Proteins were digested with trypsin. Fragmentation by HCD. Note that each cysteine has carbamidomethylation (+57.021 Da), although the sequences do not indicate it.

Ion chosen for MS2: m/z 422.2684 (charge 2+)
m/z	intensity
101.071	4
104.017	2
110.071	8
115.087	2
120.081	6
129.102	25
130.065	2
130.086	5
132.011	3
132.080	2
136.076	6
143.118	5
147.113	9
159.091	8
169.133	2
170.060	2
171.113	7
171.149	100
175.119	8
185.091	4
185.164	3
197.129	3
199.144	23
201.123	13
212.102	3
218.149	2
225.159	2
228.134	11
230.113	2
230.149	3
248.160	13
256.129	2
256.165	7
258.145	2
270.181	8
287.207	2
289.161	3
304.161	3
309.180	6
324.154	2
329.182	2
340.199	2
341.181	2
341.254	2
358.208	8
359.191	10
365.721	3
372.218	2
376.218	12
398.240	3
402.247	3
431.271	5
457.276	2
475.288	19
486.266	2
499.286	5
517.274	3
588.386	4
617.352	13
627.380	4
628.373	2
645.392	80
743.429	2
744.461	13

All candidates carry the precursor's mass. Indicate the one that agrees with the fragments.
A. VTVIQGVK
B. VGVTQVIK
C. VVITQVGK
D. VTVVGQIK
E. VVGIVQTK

Candidate E: VVGIVQTK.

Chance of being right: 99%
Peak annotations:
ion	m/z
a2	171.149
y6	645.392
y1-H2O	129.102
b2	199.144
y4	475.288
y7	744.461
y2	248.160
y3	376.218
VQ internal	228.134
y3-NH3	359.191
y1	147.113
VGI internal	270.181
y3-H2O	358.208
GI internal	171.113
b3	256.165
GI-CO internal	143.118
y1-NH3	130.086
y6-H2O	627.380
immonium Q	101.071
y2-H2O	230.149
GIVQ internal	398.240
QT-H2O internal	212.102
VQT internal	329.182
QT internal	230.113
y4-H2O	457.276